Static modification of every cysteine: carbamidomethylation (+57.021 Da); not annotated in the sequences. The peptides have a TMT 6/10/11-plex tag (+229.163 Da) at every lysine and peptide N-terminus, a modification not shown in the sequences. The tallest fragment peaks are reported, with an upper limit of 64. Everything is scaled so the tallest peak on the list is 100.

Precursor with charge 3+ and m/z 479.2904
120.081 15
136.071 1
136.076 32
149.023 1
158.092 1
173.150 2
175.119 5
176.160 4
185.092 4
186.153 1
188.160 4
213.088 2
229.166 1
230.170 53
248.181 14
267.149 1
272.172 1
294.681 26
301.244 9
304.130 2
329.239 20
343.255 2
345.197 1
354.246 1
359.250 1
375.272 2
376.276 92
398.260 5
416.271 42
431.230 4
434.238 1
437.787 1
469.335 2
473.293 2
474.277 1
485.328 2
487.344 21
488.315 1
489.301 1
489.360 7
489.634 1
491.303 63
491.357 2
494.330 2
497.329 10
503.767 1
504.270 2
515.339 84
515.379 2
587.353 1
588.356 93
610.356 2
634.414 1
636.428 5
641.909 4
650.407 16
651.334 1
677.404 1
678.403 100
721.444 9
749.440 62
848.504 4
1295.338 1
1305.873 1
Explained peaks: 136.076: immonium Y, 185.092: int. PD-CO, 213.088: int. PD, 230.170: intact tag, 294.681: y(3)^2+, 301.244: a(1), 329.239: b(1), 359.250: y(1)-NH3, 376.276: y(1), 398.260: b(2)-H2O, 416.271: b(2), 431.230: int. YAVP, 473.293: y(2)-H2O, 474.277: y(2)-NH3, 487.344: a(3), 491.303: y(2), 497.329: b(3)-H2O, 515.339: b(3), 588.356: y(3), 650.407: a(4), 678.403: b(4), 721.444: a(5), 749.440: b(5), 848.504: b(6)
Putative IDs: {"VSVYAVPDK": "secure, 99%"}
PTMs: only the fixed ones; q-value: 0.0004; Protein: Endoplasmic reticulum aminopeptidase 1 (ERAP1, Q9NZ08); Observed mass: 1434.849 Da; Residues whose order the peaks leave open: none

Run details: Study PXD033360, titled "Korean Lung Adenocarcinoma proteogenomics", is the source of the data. Sample organism: Homo sapiens. Sample details: material: lung tissue; clinical group: never-smoker lung adenocarcinoma without EGFR or ALK alteration; extract: tryptic peptides, high-pH reversed-phase fraction, global proteome; fraction: 8. Proteolytic enzyme: trypsin. Setup: Q Exactive, HCD.